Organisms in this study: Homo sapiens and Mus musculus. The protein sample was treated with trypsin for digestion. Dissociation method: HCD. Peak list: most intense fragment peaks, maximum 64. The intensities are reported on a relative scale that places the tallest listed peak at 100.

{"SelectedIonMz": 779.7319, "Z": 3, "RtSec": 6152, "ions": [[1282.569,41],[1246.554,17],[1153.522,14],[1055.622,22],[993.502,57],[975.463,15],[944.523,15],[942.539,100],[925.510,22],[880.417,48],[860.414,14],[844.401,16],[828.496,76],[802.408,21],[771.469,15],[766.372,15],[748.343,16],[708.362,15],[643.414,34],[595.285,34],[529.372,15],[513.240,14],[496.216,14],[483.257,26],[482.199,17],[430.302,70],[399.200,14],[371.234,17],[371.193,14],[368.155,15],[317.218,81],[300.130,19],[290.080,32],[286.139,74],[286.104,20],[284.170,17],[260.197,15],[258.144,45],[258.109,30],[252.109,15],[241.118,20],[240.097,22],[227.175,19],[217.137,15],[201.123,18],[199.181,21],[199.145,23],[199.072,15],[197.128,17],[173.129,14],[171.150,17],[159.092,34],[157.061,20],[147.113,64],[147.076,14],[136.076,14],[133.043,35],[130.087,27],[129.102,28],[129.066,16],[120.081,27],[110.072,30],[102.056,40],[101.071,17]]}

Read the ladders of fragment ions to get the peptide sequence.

With a charge of 3+, the precursor at m/z 779.7319 amounts to 2336.174 Da as a neutral molecule.

From a start of water plus a proton (19.018), the y ions read from the C-terminal end:
y1 147.113: +128.095 = K
y2 260.197: +113.084 = L/I
y3 317.218: +57.021 = G
y4 430.302: +113.084 = L/I
y5 529.372: +99.070 = V
y6 643.414: +114.042 = N
y7 771.469: +128.055 = Q
y8 828.496: +57.027 = G
y9 942.539: +114.043 = N
y10 1055.622: +113.083 = L/I
From the last y ion up to MH+: 1281.56 = a gap (residues unknown)

The b ladder begins at 1.007 (a proton) and is read from the N-terminus:
b? 286.139: +285.132 = perhaps E + R, or V + W (order unknown)
b? 766.372: +480.233 = a gap (residues unknown)
b? 880.417: +114.045 = N
b? 993.502: +113.085 = L/I
b? 1153.522: +160.020 = C(+57.02)
b? 1282.569: +129.047 = E

These steps get as far as [285.132 Da][480.233 Da]NLC(cam)ELNGQNVLGLK, leaving the gaps open. L stands for leucine or isoleucine, which have the same mass.

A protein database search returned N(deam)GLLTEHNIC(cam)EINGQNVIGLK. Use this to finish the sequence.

285.132 = N(deam)GL (calculated 285.132)
480.233 = LTEH (calculated 480.233)
The peptide's calculated mass is 2336.179 Da.

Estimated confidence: confident
Peak annotations: 101.071 -> imm(Q) | 102.056 -> imm(E) | 110.072 -> imm(H) | 129.102 -> y1-H2O | 130.087 -> y1-NH3 | 133.043 -> imm(C(cam)) | 147.113 -> y1 | 199.181 -> int LL-CO | 227.175 -> int LL | 252.109 -> int HN | 258.144 -> a3 | 260.197 -> y2 | 286.139 -> b3 | 290.080 -> int C(cam)E | 300.130 -> int NGQ | 317.218 -> y3 | 368.155 -> int TEH | 399.200 -> int GQNV | 430.302 -> y4 | 482.199 -> int TEHN | 529.372 -> y5 | 643.414 -> y6 | 766.372 -> b7 | 771.469 -> y7 | 828.496 -> y8 | 880.417 -> b8 | 925.510 -> y9-NH3 | 942.539 -> y9 | 993.502 -> b9 | 1055.622 -> y10 | 1153.522 -> b10 | 1282.569 -> b11